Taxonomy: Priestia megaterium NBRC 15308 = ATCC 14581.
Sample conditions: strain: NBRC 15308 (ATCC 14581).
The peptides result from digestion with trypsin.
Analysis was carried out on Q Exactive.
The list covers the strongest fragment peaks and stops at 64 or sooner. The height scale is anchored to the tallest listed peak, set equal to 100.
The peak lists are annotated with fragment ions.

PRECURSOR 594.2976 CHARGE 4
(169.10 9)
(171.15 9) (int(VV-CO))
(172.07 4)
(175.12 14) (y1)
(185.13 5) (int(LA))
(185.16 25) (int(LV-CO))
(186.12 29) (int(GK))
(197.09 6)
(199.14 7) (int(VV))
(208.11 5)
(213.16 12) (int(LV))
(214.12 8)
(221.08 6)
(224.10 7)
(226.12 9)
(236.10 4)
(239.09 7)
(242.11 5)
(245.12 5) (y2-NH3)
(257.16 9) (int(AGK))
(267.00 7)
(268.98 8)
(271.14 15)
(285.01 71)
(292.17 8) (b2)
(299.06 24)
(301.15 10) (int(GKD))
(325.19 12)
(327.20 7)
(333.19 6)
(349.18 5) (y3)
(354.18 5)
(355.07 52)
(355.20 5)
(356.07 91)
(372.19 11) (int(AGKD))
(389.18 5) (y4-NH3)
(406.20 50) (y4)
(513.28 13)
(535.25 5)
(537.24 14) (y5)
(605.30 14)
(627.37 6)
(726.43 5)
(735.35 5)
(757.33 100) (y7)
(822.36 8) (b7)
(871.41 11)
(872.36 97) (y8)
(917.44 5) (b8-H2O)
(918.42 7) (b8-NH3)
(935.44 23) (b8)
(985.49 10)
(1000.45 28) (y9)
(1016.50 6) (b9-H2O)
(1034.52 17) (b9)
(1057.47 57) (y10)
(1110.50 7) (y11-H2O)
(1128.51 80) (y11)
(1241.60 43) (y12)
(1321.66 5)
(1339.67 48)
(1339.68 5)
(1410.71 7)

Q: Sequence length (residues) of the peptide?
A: 22 residues long.

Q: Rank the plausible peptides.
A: YKEQDTGLVVLAGKDYGMGSSR
Confidence: 99%

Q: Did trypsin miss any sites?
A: Yes, 2; the enzyme did not cut after K2 and K14.